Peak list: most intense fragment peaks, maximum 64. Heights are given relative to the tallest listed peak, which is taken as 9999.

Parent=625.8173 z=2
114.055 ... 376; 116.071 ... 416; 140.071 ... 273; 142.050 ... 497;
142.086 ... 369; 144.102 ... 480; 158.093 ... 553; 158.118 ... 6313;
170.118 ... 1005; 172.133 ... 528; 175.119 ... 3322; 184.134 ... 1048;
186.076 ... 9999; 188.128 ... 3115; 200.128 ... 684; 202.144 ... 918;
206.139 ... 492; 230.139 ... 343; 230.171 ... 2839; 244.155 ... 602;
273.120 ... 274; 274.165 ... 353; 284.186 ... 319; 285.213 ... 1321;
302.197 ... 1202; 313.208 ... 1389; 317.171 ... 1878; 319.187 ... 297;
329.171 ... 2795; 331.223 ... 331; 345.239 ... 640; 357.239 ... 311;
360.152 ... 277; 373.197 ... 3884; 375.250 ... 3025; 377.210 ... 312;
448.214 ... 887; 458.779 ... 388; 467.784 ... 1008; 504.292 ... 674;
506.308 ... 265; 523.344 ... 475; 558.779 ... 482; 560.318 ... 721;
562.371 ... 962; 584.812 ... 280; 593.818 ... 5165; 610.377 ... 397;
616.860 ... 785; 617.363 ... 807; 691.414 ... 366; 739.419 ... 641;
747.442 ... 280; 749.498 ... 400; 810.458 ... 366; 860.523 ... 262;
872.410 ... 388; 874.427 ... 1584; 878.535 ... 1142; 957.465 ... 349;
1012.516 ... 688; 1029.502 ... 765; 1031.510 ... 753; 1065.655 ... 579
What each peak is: {"y1-NH3": 158.093, "y1": 175.119, "whole tag": 230.171, "y2-NH3": 273.120, "y3-NH3": 360.152, "b1": 377.210, "y4": 448.214, "b3-CH4SO": 523.344, "prec-CH4SO++": 593.818, "b4-CH4SO": 610.377, "b5-CH4SO": 739.419, "b6-CH4SO": 810.458, "y8": 874.427, "b8-CH4SO": 1012.516}
ID: [TMT6plex]-M[Oxidation]PLSEASDR (confidence 0.90)
Modifications: a TMT 6/10/11-plex tag on the N-terminus and oxidation on M1; Calculated monoisotopic mass: 1249.6175 Da; Precursor error: +2.0 ppm; Intensity explained: 24%; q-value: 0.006; Measured neutral mass: 1249.620 Da; Residues whose order the peaks leave open: P2-E5, A6-D8

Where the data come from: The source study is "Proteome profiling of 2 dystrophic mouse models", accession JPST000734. The specimen is from Mus musculus. Sample conditions: strain: C57BL/6 background; material: tibialis anterior muscle; health: mixed: healthy and Duchenne muscular dystrophy models; time: 16 weeks of age; multiplexed genotypes: wild type, mdx, mdx52 (3 mice each); fraction: IEF fraction 41. Digested with trypsin. The peptide ions were fragmented by HCD; the mass spectrometer was Q Exactive.